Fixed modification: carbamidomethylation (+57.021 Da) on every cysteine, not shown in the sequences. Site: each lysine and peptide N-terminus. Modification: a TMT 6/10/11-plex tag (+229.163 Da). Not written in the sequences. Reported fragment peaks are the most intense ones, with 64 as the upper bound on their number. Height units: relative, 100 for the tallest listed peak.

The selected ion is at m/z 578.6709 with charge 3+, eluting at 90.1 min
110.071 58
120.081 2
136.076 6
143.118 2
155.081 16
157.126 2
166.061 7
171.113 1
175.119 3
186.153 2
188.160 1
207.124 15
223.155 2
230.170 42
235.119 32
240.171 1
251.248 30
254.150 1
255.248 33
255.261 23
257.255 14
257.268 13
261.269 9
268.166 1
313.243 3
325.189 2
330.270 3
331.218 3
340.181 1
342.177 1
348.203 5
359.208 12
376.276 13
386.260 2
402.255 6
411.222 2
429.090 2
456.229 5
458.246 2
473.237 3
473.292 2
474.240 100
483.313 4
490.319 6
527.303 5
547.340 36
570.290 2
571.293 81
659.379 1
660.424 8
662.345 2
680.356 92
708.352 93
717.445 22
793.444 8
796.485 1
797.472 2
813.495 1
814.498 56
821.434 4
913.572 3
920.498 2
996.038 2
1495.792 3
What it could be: {"EDPHIVPGIGNK": "99%"}
Modifications: only the fixed ones
Monoisotopic mass: 1732.9878 Da
Explained intensity: 78%
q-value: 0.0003
Source protein: Cytochrome c oxidase subunit 5B, mitochondrial (A0A3Q2CEI9)
Protein positions: 72-83
Species: Cyprinodon variegatus
Matched peaks:
110.071 58 imm(H)
120.081 2 n/a
136.076 6 n/a
143.118 2 internal-GI-CO
155.081 16 internal-PG
157.126 2 n/a
166.061 7 n/a
171.113 1 internal-GI
175.119 3 n/a
186.153 2 n/a
188.160 1 n/a
207.124 15 internal-PH-CO
223.155 2 n/a
230.170 42 whole tag
235.119 32 internal-PH
240.171 1 n/a
251.248 30 n/a
254.150 1 internal-VPG
255.248 33 n/a
255.261 23 n/a
257.255 14 n/a
257.268 13 n/a
261.269 9 n/a
268.166 1 internal-PGI
313.243 3 n/a
325.189 2 internal-PGIG
330.270 3 n/a
331.218 3 a1
340.181 1 n/a
342.177 1 internal-GIGN
348.203 5 internal-PHI
359.208 12 n/a
376.276 13 y1
386.260 2 n/a
402.255 6 n/a
411.222 2 b5++
429.090 2 n/a
456.229 5 b2-H2O
458.246 2 n/a
473.237 3 n/a
473.292 2 y2-NH3
474.240 100 b2
483.313 4 n/a
490.319 6 y2
527.303 5 n/a
547.340 36 y3
570.290 2 n/a
571.293 81 b3
659.379 1 n/a
660.424 8 y4
662.345 2 n/a
680.356 92 a4
708.352 93 b4
717.445 22 y5
793.444 8 a5
796.485 1 n/a
797.472 2 y6-NH3
813.495 1 n/a
814.498 56 y6
821.434 4 b5
913.572 3 y7
920.498 2 b6
996.038 2 n/a
1495.792 3 n/a

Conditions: The sample comes from Cyprinodon variegatus. Conditions of this sample: run type: fraction series; material: liver; sex: male; TMT mix: 5 ethinyl estradiol 100 ng/L pools and 5 solvent control (DMSO) pools; time: 7 days exposure. The peptides come from proteins digested with trypsin. Measured on LTQ Orbitrap Elite.